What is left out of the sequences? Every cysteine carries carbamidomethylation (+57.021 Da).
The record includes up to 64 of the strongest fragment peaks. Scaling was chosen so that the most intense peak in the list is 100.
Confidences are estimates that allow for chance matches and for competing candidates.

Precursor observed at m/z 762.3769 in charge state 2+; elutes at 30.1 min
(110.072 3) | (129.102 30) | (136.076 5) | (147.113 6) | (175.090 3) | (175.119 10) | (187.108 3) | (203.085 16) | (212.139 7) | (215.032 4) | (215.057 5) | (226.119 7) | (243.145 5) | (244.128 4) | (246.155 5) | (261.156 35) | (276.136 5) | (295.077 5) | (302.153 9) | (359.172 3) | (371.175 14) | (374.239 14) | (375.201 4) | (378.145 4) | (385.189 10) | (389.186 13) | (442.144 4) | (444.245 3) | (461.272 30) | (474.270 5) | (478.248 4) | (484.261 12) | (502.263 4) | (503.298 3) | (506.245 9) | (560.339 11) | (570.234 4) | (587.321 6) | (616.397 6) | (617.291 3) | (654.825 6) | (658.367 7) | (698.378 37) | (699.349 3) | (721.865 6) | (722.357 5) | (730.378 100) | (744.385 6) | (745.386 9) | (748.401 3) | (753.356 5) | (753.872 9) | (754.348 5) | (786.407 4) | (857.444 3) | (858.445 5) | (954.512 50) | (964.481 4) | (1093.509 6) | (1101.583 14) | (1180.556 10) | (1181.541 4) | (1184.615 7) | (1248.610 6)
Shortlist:
1. KM[Oxidation]M[Oxidation]FPAQAAAQAAR (confidence 0.99)
Modified residues: oxidation on M2 and oxidation on M3 | Chemical formula: C64H106N20O19S2 | Precursor mass error: +0.5 ppm | Intensity explained: 37% | Taxon: Ectocarpus siliculosus | Observed mass: 1522.739 Da | Order not fixed by the main ion series: K1-M2, A9-A12
Fragment matches: {"175.119": "y1", "212.139": "b2-CH4SO", "246.155": "y2", "276.136": "b2", "359.172": "b3-CH4SO", "570.234": "b4", "587.321": "y6", "658.367": "y7", "730.378": "precursor-CH4SO++", "753.872": "precursor-NH3++", "786.407": "y8", "857.444": "y9", "954.512": "y10", "1101.583": "y11", "1184.615": "y12-CH4SO", "1248.610": "y12"}

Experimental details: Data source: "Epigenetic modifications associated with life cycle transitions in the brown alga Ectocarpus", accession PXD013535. This sample is of Ectocarpus siliculosus origin. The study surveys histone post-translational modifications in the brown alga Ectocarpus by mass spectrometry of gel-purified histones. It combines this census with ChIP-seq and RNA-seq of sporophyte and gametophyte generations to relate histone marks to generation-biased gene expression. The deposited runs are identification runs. Digestion: trypsin. The spectra come from Q Exactive HF-X, and fragmentation was by HCD.